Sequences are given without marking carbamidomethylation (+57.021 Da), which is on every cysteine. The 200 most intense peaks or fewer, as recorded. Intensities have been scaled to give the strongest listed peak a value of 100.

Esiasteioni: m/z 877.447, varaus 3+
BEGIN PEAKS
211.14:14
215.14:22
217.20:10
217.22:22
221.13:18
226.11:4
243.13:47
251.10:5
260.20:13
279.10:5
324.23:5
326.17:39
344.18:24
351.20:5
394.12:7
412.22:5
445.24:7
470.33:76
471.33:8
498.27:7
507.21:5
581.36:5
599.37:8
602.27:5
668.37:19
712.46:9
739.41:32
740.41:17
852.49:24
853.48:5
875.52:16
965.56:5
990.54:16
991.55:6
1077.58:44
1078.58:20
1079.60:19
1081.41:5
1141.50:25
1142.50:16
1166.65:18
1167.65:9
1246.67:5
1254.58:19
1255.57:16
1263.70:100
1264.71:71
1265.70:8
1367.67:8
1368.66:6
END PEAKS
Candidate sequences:
  LKDLDYDYDILWSDYLEPLLK, probability 0.99
PTMs: none
Intensity explained: 34%
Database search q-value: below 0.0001
Protein match: Endonuclease (SMU_1485c, Q8DT81)
Position in protein: 517-537
Peak annotations:
y2	260.20
y4	470.33
y5	599.37
y6	712.46
y7	875.52
y8	990.54
y9	1077.58
b9	1141.50
b10	1254.58
b11	1367.67
y5-H2O	581.36
int PLL	324.23
int DYD	394.12
int DLDY	507.21
y9 13C	1078.58
b9 13C	1142.50
b10 13C	1255.57

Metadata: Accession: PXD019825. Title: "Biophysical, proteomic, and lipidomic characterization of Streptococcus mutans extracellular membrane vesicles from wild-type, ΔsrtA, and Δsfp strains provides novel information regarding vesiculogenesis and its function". The sample was sourced from Streptococcus mutans serotype C. Sample conditions: material: cytoplasmic membrane; medium: Terleckyj defined medium; genotype: srtA deletion. Protease for the digest: trypsin. Acquired on Q Exactive HF.